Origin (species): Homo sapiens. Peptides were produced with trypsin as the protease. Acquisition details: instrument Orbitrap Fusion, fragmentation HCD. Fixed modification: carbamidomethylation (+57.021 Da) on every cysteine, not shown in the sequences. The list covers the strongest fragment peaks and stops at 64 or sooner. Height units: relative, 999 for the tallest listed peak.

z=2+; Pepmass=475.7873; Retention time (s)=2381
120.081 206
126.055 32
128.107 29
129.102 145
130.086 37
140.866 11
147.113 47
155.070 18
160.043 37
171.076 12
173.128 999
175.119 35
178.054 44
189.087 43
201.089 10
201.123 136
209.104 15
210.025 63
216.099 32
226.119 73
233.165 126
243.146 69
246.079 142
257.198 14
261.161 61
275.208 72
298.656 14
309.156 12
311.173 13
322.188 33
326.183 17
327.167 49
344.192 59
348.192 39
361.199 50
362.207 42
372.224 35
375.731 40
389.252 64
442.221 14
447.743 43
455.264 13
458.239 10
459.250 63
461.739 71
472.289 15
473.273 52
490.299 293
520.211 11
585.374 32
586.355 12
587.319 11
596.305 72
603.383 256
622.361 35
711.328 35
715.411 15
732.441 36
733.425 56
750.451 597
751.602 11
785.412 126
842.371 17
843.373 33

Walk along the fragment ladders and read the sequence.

A neutral mass of 949.560 Da follows from the precursor at m/z 475.7873 with charge 2+.

y ladder as read from the C-terminus, with water plus a proton (19.018) as the base:
y1 147.113: +128.095 = K
y2 275.208: +128.095 = K
y3 389.252: +114.044 = N
y4 490.299: +101.047 = T
y5 603.383: +113.084 = L/I
y6 750.451: +147.068 = F
Last y ion to MH+: 200.12 = perhaps L/I + S, or T + V (order unknown)

Series: b; read from: N-terminus; start: a proton (1.007):
b2 201.123: +200.116 = perhaps L/I + S, or T + V (order unknown)
b3 348.192: +147.069 = F

From these steps alone: [200.116 Da]FLTNKK. L is written for L/I.

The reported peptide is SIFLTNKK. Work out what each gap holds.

200.116 Da is SI, whose residues add up to 200.116.
The whole peptide comes to 949.560 Da, against 949.560 measured.

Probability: 99%
Annotation:
- a2, 173.128
- y6, 750.451
- y4, 490.299
- y5, 603.383
- imm(F), 120.081
- y1-H2O, 129.102
- b2, 201.123
- internal-IF-CO, 233.165
- y2, 275.208
- internal-NK, 243.146
- y3, 389.252
- internal-IF, 261.161
- internal-TNK, 344.192
- y6-NH3, 733.425
- y4-NH3, 473.273
- y1, 147.113
- internal-FLT, 362.207
- y6 2+, 375.731
- b3, 348.192
- y1-NH3, 130.086
- y6-H2O, 732.441
- y3-NH3, 372.224
- y5-H2O, 585.374
- internal-TN, 216.099
- internal-TNK-H2O, 326.183
- y4-H2O, 472.289
- y2-H2O, 257.198
- y5-NH3, 586.355